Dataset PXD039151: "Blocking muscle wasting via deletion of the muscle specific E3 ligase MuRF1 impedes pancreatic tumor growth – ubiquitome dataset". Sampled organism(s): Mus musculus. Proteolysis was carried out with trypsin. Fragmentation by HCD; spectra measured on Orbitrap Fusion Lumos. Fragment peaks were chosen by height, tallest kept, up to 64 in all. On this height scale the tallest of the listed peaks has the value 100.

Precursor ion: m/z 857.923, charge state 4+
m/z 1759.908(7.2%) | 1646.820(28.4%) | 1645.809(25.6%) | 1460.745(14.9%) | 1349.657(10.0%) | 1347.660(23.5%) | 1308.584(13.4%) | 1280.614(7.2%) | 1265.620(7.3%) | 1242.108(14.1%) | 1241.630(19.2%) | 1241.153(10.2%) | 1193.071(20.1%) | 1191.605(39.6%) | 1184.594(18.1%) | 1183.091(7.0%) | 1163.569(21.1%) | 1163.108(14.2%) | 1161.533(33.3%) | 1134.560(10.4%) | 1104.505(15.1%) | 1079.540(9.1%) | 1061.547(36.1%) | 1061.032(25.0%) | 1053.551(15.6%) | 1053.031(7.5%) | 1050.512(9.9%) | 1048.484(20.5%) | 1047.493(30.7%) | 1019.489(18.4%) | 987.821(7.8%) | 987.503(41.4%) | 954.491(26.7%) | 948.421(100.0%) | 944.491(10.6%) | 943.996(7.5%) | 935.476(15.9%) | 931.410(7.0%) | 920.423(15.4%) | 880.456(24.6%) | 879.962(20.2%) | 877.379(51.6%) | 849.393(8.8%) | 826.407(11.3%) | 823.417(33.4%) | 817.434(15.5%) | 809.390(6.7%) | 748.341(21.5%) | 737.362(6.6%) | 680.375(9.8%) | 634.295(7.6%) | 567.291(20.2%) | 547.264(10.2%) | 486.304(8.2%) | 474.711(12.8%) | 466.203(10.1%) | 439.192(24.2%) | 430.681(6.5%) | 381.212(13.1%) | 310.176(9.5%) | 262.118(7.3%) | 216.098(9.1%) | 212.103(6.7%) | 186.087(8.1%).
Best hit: FRQDSNEAVGGFFSQIGQLYMVHHLWAYK
Confidence: 99%
Alternatives: none
Modifications: none | Chemical formula: C159H226N42O42S | From protein: Glioblastoma amplified sequence (Nipsnap2, Q7TMG8) | Measured neutral mass: 3427.663 Da | Order not fixed by the main ion series: F1-D4, G17-Q18, Y28-K29
Ions assigned:
948.421,b8
877.379,b7
987.503,y16++
1191.605,y20++
823.417,y13++
1161.533,b11
1047.493,b9
1646.820,y13 isotope
954.491,y7
1645.809,y13
1061.032,y17++
880.456,y14++ isotope
439.192,b7++
1347.660,y10
748.341,b6
567.291,y4
879.962,y14++
1019.489,a9
1184.594,y9
935.476,y15-NH3++
1053.551,y8
817.434,y6
920.423,a8
1104.505,b10
1460.745,y11
1163.108,y19++
1308.584,b12
381.212,y3
474.711,b8++
944.491,y15++ isotope
1134.560,y18++
547.264,b4
1241.153,y21++
466.203,b8-NH3++
680.375,y5
310.176,y2
216.098,internal SQ
186.087,internal GQ
634.295,b5
943.996,y15++
262.118,internal GGF
1183.091,y20-NH3++
430.681,b7-NH3++